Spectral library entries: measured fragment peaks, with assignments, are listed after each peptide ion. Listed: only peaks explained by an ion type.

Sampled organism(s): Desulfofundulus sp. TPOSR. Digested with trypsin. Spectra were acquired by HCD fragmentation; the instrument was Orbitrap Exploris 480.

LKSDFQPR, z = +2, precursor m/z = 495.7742
175.120 19 y(1)
225.161 24 b(2)-NH3
242.188 76 b(2)
255.149 51 y(2)-NH3
272.174 41 y(2)
329.217 17 b(3)
400.231 22 y(3)
430.228 24 y(7)-H2O^2+
430.723 61 y(7)-NH3^2+
439.231 226 y(7)^2+
486.771 61 precursor-H2O^2+
547.301 192 y(4)
662.325 119 y(5)
731.350 49 y(6)-H2O
749.361 999 y(6)
877.451 69 y(7)
Est. probability: 99%

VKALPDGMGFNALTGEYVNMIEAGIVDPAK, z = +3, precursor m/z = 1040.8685
129.103 380 y(1)-H2O
136.076 330 imm(Y)
288.120 228 internal-TGE
313.227 140 internal-KAL
315.204 912 y(3)
341.221 459 internal-AGIV
377.187 115 internal-YVN
412.293 306 b(4)
430.233 435 y(4)
451.181 114 internal-TGEY
529.299 415 y(5)
601.311 197 b(12)^2+
624.370 112 b(6)
642.383 140 y(6)
699.406 707 y(7)
770.444 689 y(8)
801.408 424 b(16)^2+
812.435 125 b(8)
869.451 139 b(9)
882.934 189 b(17)^2+
899.488 999 y(9)
989.491 151 b(19)^2+
1012.573 941 y(10)
1055.024 225 b(20)^2+
1143.615 420 y(11)
1201.607 270 b(12)
1240.625 151 y(12)-NH3
1257.652 912 y(12)
1314.699 332 b(13)
1356.741 335 y(13)
1415.742 147 b(14)
1519.795 207 y(14)
1601.814 205 b(16)
1705.878 124 y(16)
Est. probability: 99%

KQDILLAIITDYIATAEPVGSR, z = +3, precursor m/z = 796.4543
136.076 464 imm(Y)
175.120 81 y(1)
391.745 141 b(7)^2+
448.286 104 b(8)^2+
504.826 125 b(9)^2+
515.295 622 y(5)
598.357 102 b(5)
612.866 62 b(11)^2+
626.333 75 y(6)-H2O
644.339 392 y(6)
711.445 133 b(6)
715.378 433 y(7)
782.480 393 b(7)
816.423 592 y(8)
887.463 999 y(9)
895.565 576 b(8)
983.521 70 y(10)-NH3
1000.548 248 y(10)
1008.642 127 b(9)
1146.600 109 y(11)-NH3
1163.620 92 y(11)
1164.621 96 y(11) M+1
1224.735 273 b(11)
1278.642 83 y(12)
1387.783 176 b(12)
Est. probability: 90%